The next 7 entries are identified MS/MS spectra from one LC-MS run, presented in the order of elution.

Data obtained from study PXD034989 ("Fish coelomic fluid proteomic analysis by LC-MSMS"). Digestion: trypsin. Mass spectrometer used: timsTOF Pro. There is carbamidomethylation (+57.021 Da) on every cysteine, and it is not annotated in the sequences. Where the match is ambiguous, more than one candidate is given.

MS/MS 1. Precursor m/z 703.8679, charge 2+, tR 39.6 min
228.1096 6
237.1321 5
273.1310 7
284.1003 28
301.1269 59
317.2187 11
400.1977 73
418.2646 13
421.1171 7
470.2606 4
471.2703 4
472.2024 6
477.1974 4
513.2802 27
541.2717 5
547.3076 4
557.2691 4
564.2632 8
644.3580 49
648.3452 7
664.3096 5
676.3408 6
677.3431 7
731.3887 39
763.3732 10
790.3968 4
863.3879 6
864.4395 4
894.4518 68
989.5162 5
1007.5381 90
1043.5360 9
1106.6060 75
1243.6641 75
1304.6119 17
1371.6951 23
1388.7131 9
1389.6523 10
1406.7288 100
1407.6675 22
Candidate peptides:
1. YHVIYSPETGLK, 99%
Interpreted peaks:
* 1406.7288 = precursor
* 1007.5381 = y_9
* 1106.6060 = y_10
* 1243.6641 = y_11
* 400.1977 = b_3
* 894.4518 = y_8
* 301.1269 = b_2
* 644.3580 = y_6
* 731.3887 = y_7
* 513.2802 = b_4
* 418.2646 = y_4
* 317.2187 = y_3
* 763.3732 = b_6
* 648.3452 = a_5
* 273.1310 = a_2
* 676.3408 = b_5
* 989.5162 = y_9-H2O
* 237.1321 = HV internal
* 547.3076 = y_5
* 477.1974 = YSPE internal

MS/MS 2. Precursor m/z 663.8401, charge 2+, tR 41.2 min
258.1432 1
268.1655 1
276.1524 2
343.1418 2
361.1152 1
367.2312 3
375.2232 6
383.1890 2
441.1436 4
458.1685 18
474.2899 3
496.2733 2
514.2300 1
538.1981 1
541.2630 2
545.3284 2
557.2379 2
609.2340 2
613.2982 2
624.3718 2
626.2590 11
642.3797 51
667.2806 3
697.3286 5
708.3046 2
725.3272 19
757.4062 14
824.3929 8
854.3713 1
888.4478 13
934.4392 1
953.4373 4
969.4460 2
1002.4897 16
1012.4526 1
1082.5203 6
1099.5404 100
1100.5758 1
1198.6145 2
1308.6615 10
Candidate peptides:
1. QVPNMDPAVVEK, 99%
Interpreted peaks:
* 1099.5404 = y_10
* 642.3797 = y_6
* 458.1685 = PNMD internal
* 1002.4897 = y_9
* 757.4062 = y_7
* 888.4478 = y_8
* 626.2590 = PNMDPA internal
* 375.2232 = y_3
* 1082.5203 = y_10-NH3
* 667.2806 = b_6-H2O
* 474.2899 = y_4
* 367.2312 = PAVV internal
* 343.1418 = PNM internal
* 545.3284 = y_5
* 496.2733 = PAVVE internal
* 624.3718 = y_6-H2O
* 1198.6145 = y_11
* 276.1524 = y_2
* 383.1890 = DPAV internal
* 258.1432 = y_2-H2O
* 361.1152 = NMD internal
* 268.1655 = PAV internal
* 934.4392 = b_9-H2O

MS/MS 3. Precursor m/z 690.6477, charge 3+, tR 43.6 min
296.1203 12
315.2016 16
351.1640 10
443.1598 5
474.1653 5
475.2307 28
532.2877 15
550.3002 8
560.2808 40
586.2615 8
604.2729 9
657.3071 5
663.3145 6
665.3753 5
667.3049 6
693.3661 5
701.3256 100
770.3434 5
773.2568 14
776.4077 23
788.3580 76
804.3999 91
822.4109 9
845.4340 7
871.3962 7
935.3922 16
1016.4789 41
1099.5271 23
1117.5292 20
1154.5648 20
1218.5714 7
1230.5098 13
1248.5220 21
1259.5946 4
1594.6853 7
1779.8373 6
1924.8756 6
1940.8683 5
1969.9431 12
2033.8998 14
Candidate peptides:
1. EPTIHPFPDTM(+15.99)SPECPAK, 90%
Interpreted peaks:
* 701.3256 = y_6
* 804.3999 = b_7-H2O
* 788.3580 = y_7
* 1016.4789 = b_9-H2O
* 560.2808 = b_5-H2O
* 475.2307 = y_4
* 1248.5220 = y_11
* 1117.5292 = b_10-H2O
* 315.2016 = y_3
* 935.3922 = y_8
* 1230.5098 = y_11-H2O
* 351.1640 = y_6^2+
* 604.2729 = y_5
* 822.4109 = b_7
* 586.2615 = y_5-H2O
* 871.3962 = y_8-CH4SO
* 1218.5714 = b_11-CH4SO
* 1779.8373 = y_16-CH4SO
* 693.3661 = PTIHPF internal
* 770.3434 = y_7-H2O
* 1940.8683 = y_17
* 474.1653 = SPEC internal

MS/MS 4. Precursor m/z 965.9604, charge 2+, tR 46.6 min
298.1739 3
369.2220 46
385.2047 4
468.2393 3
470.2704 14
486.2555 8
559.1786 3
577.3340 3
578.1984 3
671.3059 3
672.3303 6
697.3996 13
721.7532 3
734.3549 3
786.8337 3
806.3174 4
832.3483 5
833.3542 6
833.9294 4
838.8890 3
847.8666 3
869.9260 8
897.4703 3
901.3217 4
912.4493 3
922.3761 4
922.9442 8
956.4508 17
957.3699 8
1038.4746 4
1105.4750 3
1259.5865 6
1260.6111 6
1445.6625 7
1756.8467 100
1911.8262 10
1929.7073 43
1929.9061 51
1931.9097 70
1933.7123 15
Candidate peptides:
1. SSPLTGECTTAENITPPR, 99%
Interpreted peaks:
* 1756.8467 = y_16
* 369.2220 = y_3
* 470.2704 = y_4
* 697.3996 = y_6
* 486.2555 = b_5
* 869.9260 = y_16-H2O^2+
* 1445.6625 = y_13
* 1259.5865 = y_11
* 672.3303 = b_7
* 832.3483 = b_8
* 385.2047 = b_4
* 468.2393 = b_5-H2O
* 897.4703 = y_8
* 1105.4750 = b_11
* 298.1739 = SPL internal

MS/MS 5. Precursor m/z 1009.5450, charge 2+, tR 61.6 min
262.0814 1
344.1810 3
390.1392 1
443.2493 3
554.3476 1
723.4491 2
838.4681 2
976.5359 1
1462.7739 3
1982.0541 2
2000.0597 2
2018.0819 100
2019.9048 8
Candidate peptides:
1. TIEVIGSTELHDAVIHGVK, 90%
Interpreted peaks:
* 2018.0819 = precursor
* 1462.7739 = y_14
* 443.2493 = b_4
* 344.1810 = b_3
* 723.4491 = y_7

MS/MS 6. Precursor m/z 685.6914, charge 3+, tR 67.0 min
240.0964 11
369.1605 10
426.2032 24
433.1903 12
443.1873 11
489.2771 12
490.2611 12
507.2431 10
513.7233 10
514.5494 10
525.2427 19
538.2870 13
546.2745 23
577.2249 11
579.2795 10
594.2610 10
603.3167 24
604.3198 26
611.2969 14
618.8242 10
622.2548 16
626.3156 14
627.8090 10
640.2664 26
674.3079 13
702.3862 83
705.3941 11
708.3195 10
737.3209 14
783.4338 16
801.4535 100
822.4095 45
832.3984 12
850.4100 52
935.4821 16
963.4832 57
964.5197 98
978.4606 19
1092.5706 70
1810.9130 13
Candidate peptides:
1. SHKGDDPLLQYVVNNSLR, 99%
Interpreted peaks:
* 801.4535 = y_7
* 964.5197 = y_8
* 702.3862 = y_6
* 1092.5706 = y_9
* 963.4832 = b_9
* 850.4100 = b_8
* 822.4095 = a_8
* 640.2664 = b_6
* 603.3167 = y_5
* 546.2745 = b_10^2+
* 525.2427 = b_5
* 783.4338 = y_7-H2O
* 622.2548 = b_6-H2O
* 737.3209 = b_7
* 538.2870 = y_9-NH3^2+
* 490.2611 = QYVV internal
* 832.3984 = b_8-H2O
* 489.2771 = y_4
* 369.1605 = b_7^2+
* 627.8090 = b_11^2+

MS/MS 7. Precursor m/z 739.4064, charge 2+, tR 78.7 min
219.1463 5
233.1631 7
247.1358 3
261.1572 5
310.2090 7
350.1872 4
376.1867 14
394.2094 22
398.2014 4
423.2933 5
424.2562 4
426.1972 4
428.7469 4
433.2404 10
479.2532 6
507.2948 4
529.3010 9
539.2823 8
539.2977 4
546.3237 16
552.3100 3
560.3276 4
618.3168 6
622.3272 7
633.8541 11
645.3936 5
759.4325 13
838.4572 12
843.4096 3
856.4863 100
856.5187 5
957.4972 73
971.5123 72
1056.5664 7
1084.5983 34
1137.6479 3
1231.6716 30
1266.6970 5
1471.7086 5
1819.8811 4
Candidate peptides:
1. FVFIDPNVLQSAK, 99%
Interpreted peaks:
* 856.4863 = y_8
* 971.5123 = y_9
* 1084.5983 = y_10
* 1231.6716 = y_11
* 394.2094 = b_3
* 546.3237 = y_5
* 376.1867 = FID internal
* 759.4325 = y_7
* 433.2404 = y_4
* 529.3010 = y_5-NH3
* 233.1631 = FI-CO internal
* 622.3272 = b_5
* 261.1572 = FI internal
* 645.3936 = y_6
* 219.1463 = a_2
* 428.7469 = y_8^2+
* 507.2948 = b_4
* 424.2562 = PNVL internal
* 426.1972 = DPNV internal
* 552.3100 = PNVLQ internal